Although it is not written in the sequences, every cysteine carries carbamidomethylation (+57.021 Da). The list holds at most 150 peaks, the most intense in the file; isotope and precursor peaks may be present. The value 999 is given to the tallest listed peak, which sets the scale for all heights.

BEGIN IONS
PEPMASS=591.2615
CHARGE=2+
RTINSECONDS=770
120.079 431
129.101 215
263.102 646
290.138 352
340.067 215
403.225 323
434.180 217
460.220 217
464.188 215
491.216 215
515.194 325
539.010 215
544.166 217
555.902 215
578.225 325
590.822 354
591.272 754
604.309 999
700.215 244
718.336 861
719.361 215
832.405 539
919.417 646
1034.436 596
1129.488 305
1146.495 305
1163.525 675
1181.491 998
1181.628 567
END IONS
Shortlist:
1. FDSNNSNIDR - high
Elemental formula: C47H72N16O20 | Error: -2.1 ppm | Backbone bonds with an ion: 7 of 9 | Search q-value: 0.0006 | Observed mass: 1180.508 Da | Residues the ladder does not order: S6-N7, D9-R10
Fragment matches: y2 290.138 | y3 403.225 | y5 604.309 | y6 718.336 | y7 832.405 | y8 919.417 | y8^2 460.220 | y9 1034.436 | b2 263.102 | b4 464.188 | b5 578.225 | immonium F 120.079

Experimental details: Source species: Opisthorchis viverrini. The study characterises the proteome of purified 120k extracellular vesicles secreted by adult Opisthorchis viverrini liver flukes. The vesicles were split by sequential extraction into surface peptides released by trypsin shaving, intravesicular cargo proteins and membrane proteins. Cargo and membrane proteins were each run on a gel and cut into five slices. Recorded for this sample: material: 120k extracellular vesicles from adult worm excretory/secretory products; medium: RPMI 1640 with 1% glucose; extract: intravesicular cargo proteins (sonication release); fraction: gel slice 4. enzyme=trypsin. Measurements were performed with TripleTOF 6600 as the instrument.